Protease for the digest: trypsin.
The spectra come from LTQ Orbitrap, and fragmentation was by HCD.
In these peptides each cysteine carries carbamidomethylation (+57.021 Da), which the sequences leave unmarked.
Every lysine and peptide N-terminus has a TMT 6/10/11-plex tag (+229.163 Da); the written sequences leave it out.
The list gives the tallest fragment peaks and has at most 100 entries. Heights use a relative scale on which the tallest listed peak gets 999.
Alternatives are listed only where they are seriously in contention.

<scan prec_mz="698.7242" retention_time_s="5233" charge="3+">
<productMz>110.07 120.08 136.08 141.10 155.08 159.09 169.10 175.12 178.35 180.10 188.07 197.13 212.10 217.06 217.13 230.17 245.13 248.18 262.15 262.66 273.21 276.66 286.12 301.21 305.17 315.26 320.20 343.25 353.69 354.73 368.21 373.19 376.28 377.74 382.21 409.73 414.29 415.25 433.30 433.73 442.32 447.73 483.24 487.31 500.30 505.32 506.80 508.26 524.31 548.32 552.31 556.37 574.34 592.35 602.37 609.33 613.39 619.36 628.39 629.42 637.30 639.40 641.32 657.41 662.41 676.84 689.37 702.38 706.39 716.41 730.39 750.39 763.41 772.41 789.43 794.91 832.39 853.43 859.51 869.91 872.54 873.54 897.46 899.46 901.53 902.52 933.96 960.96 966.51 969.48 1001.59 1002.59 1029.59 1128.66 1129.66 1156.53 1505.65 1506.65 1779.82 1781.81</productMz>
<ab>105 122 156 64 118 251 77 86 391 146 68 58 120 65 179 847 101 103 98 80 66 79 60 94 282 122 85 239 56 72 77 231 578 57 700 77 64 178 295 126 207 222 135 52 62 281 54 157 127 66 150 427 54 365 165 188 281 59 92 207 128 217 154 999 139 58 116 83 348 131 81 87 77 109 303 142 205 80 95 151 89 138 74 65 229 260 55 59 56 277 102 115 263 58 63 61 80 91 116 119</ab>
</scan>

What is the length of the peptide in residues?
The peptide has 14 residues.

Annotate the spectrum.
376.28,y1
505.32,y2
592.35,y3
706.39,y4
853.43,y5
966.51,y6
343.25,b1
442.32,b2
556.37,b3
657.41,b4
901.53,b6
1029.59,b7
1128.66,b8
487.31,y2-H2O
574.34,y3-H2O
689.37,y4-NH3
789.43,y5-CH4SO
1001.59,y7-CH4SO
639.40,b4-H2O
315.26,a1
629.42,a4
873.54,a6
373.19,int PFQ
120.08,immonium F
230.17,tag ion
1002.59,y7-CH4SO M+1
1129.66,b8 M+1

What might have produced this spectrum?
IVNTPFQVLM[Oxidation]NSEK [very strong, 99%]